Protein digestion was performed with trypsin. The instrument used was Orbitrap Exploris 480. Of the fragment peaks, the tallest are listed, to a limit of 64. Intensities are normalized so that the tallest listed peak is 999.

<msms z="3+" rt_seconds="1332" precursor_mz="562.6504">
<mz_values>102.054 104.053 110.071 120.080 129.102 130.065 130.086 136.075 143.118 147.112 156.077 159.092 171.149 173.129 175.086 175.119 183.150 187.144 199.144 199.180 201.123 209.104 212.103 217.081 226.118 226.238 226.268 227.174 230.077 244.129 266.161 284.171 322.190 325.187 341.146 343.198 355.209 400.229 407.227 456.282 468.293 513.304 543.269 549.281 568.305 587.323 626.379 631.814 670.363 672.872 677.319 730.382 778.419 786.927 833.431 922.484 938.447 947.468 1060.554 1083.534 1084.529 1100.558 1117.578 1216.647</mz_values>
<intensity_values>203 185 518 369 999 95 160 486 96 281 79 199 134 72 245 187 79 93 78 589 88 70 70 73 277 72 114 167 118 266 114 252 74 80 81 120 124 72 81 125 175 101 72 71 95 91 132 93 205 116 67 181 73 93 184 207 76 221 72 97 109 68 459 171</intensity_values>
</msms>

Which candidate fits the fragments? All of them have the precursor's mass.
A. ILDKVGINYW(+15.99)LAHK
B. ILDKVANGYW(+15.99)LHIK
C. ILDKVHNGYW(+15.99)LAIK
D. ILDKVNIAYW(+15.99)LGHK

Candidate A, ILDKVGINYW(+15.99)LAHK. b and y ions with a match: 15 for A, 7 for B, 7 for C and 8 for D.

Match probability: 90%
Peak identities: y1+ = 147.112, y2+ = 284.171, y3+ = 355.209, y4+ = 468.293, y5+ = 670.363, y6+ = 833.431, y7+ = 947.468, y8+ = 1060.554, y9+ = 1117.578, y10+ = 1216.647, y11++ = 672.872, y12++ = 730.382, y13++ = 786.927, b2+ = 227.174, b6+ = 626.379, y1-H2O+ = 129.102, y1-NH3+ = 130.086, y2-H2O+ = 266.161, y9-NH3+ = 1100.558, y13-NH3++ = 778.419, a2+ = 199.180, internal AH = 209.104, internal DK = 244.129, internal DKV = 343.198, internal LDKV = 456.282, Imm-H = 110.071, Imm-Y = 136.075, Imm-W = 159.092